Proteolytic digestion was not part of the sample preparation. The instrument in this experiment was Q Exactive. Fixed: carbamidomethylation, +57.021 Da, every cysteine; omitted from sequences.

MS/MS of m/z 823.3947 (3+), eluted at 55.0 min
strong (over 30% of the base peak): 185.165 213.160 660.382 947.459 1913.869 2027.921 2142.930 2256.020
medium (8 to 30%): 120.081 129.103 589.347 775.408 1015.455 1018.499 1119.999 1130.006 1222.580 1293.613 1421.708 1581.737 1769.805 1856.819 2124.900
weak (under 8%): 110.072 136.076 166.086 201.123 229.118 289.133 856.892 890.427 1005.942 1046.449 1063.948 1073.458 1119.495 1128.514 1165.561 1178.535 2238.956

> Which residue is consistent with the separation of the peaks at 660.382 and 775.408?
Here the gap is 115.026, a match for aspartate (D) with its residue mass of 115.027.

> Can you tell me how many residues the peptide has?
A total of 24 residues.

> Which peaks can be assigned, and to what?
  166.086 y1 +F
  589.347 y5
  660.382 y6 +A
  775.408 y7 +D
  890.427 y8 +D
  947.459 y9 +G
  1018.499 y10 +A
  1165.561 y11 +F
  1222.580 y12 +G
  1293.613 y13 +A
  1421.708 y14 +K
  1581.737 y15 +C
  856.892 y16++ +M
  1769.805 y17 +G
  1856.819 y18 +S
  1913.869 y19 +G
  2027.921 y20 +N
  2142.930 y21 +D
  2256.020 y22 +I
  1128.514 y22++
  213.160 b2 +LV
  1005.942 y20-NH3++
  2124.900 y21-H2O
  2238.956 y22-NH3
  1119.495 y22-H2O++
  1119.999 y22-NH3++
  185.165 a2
  201.123 ID-CO internal
  229.118 ID internal
  289.133 CK internal
  120.081 imm(F)

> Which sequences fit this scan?
LVIDNGSGMCKAGFAGDDAPRAVF - confident, 99%